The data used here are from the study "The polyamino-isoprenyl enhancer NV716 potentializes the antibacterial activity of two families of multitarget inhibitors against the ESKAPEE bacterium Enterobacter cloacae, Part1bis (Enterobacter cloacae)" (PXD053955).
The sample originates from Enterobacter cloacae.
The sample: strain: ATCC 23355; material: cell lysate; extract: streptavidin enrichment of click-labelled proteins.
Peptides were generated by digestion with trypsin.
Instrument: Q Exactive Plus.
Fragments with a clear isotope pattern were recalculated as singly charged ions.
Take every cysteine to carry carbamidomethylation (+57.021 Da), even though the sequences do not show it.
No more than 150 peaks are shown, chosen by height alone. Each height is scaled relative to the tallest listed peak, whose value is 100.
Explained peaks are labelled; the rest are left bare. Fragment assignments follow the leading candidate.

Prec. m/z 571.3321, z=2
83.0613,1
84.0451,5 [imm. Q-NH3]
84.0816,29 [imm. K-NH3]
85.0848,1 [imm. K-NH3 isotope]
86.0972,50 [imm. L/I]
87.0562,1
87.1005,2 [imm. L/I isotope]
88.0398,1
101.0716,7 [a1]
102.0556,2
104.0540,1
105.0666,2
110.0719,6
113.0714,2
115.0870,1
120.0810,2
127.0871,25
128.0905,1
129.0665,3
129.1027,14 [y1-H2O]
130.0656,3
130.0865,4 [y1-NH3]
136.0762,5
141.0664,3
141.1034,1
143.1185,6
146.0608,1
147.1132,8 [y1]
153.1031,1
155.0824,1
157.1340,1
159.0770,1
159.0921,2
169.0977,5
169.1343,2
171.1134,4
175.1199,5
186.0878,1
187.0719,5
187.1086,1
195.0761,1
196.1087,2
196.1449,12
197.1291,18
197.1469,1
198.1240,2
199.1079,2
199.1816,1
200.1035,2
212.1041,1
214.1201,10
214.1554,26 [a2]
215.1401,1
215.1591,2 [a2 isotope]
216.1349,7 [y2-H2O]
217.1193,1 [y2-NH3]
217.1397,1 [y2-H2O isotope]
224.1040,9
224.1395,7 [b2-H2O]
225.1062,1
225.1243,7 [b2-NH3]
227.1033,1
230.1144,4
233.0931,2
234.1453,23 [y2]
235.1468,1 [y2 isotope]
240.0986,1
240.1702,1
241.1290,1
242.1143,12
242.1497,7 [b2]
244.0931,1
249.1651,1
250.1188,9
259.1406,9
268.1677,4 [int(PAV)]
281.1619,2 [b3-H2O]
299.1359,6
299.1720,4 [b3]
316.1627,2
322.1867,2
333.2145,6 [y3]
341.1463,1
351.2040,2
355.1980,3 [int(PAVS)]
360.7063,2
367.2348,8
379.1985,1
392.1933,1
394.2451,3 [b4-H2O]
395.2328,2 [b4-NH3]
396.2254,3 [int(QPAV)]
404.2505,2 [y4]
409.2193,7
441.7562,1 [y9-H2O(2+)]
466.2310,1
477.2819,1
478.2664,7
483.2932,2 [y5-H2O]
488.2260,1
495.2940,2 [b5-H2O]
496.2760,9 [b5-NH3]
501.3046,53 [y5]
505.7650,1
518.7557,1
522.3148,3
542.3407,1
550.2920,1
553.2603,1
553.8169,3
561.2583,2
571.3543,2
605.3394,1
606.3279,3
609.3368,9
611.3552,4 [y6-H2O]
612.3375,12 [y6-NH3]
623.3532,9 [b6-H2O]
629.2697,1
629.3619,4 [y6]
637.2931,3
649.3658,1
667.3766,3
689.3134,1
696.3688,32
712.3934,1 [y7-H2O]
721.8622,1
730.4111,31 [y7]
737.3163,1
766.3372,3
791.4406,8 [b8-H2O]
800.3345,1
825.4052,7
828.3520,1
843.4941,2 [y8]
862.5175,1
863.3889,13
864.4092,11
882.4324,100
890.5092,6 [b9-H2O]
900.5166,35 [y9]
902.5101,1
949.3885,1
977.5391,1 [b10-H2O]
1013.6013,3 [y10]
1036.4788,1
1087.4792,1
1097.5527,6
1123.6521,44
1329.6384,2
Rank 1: QLGLTQPAVSK (confidence 0.99)
Mass error: -0.5 ppm
Intensity explained: 45%
Bond coverage: 10 of 10
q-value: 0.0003
Neutral mass: 1140.650 Da
Residues whose order the peaks leave open: none